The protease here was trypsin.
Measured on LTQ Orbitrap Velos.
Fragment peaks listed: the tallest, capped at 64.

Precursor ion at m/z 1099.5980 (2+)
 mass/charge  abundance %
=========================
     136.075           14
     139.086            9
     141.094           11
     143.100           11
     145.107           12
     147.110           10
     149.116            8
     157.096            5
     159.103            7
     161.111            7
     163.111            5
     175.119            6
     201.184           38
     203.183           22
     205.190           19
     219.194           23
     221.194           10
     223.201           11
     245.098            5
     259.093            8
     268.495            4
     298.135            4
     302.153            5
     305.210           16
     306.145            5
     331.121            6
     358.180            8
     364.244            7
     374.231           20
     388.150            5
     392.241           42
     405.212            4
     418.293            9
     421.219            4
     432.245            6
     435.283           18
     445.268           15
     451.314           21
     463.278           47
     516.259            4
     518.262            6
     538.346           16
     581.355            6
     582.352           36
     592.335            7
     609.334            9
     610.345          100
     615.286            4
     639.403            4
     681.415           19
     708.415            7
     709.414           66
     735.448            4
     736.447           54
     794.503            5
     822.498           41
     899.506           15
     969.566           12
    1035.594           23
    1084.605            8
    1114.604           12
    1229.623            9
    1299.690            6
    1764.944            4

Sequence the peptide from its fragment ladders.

The precursor at m/z 1099.5980, charge 2+, has a neutral mass of 2197.181 Da.

y series, reading in from the C-terminus, initial value water plus a proton (19.018):
y1 451.314: +432.296 = K(+304.21)
y2 538.346: +87.032 = S
y3 639.403: +101.057 = T
y4 736.447: +97.044 = P
y5 899.506: +163.059 = Y
y ion 1114.604: +215.098 = a gap that fits N + T, or Q + S (order open)
y ion 1229.623: +115.019 = maybe D
Subtract the last y ion from the whole peptide (MH+): 968.57 = an unread stretch

The b ladder begins at 1.007 (a proton) and is read from the N-terminus:
b1 392.241: +391.234 = S with the terminal +304.21
b2 463.278: +71.037 = A
b3 610.345: +147.067 = F
b4 709.414: +99.069 = V
b5 822.498: +113.084 = L/I
b6 969.566: +147.068 = F
b7 1084.605: +115.039 = maybe D
b ion 1299.690: +215.085 = a gap that fits N + T, or Q + S (order open)

Together the steps give [iTRAQ8plex]-SAFVLF<115.039><215.085>YPTSK[iTRAQ8plex], with each open stretch written as its mass. L stands for leucine or isoleucine, which have the same mass.

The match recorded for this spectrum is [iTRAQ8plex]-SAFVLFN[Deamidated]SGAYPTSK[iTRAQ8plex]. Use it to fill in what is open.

The gap of 115.039 is N[Deamidated], calculated 115.027.
The gap of 215.085 is SGA, calculated 215.091.
Total: 2197.188 Da calculated, 2197.181 Da from the precursor.

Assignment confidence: 99%
Matched peaks: b3 at 610.345, b4 at 709.414, y4 at 736.447, b2 at 463.278, b1 at 392.241, b5 at 822.498, a3 at 582.352, y1 at 451.314, a4 at 681.415, a2 at 435.283, y2 at 538.346, tag ion at 305.210, y5 at 899.506, b2-18 at 445.268, immonium Y at 136.075, b6 at 969.566, y8 at 1114.604, y9 at 1229.623, b7 at 1084.605, a1 at 364.244, b3-18 at 592.335, internal-N[Deamidated]SGA at 331.121, b10 at 1299.690, a5 at 794.503, y3 at 639.403